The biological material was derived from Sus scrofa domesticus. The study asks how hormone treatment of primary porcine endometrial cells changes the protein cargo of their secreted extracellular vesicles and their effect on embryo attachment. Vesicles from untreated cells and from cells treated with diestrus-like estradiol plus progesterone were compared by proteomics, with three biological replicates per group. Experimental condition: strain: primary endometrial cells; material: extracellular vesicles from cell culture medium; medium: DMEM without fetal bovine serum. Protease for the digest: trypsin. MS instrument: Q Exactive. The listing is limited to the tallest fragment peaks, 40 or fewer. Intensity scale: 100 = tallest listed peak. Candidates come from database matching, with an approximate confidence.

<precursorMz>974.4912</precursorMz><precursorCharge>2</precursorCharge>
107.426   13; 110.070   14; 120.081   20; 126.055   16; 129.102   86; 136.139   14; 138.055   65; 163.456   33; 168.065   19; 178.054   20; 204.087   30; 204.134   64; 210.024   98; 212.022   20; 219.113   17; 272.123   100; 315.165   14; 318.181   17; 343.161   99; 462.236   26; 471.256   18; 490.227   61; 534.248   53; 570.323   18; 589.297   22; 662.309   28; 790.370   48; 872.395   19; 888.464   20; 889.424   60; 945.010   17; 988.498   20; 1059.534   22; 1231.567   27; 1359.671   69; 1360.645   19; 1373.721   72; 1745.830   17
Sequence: GDVAFVKDQVVQQNTDGK
Posterior probability: 99%
Modified residues: none
Elemental formula: C83H134N24O30
Calculated monoisotopic mass: 1946.9698 Da
Precursor error: -1.0 ppm
Explained intensity: 65%
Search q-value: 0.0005
Observed mass: 1946.968 Da
Residues the ladder does not order: G1-D2, D8-Q9, N14-D16, G17-K18
Fragment annotation:
  272.123 b(3)
  343.161 b(4)
  129.102 y(1)-H2O
  1359.671 y(12)
  204.134 y(2)
  490.227 b(5)
  889.424 y(8)
  534.248 y(5)
  790.370 y(7)
  662.309 y(6)
  1231.567 y(11)
  462.236 a(5)
  1059.534 b(10)
  589.297 b(6)
  120.081 imm F
  988.498 y(9)
  888.464 y(16)(2+)
  872.395 y(8)-NH3
  471.256 int. VKDQ
  219.113 int. AF
  318.181 int. VAF
  315.165 a(4)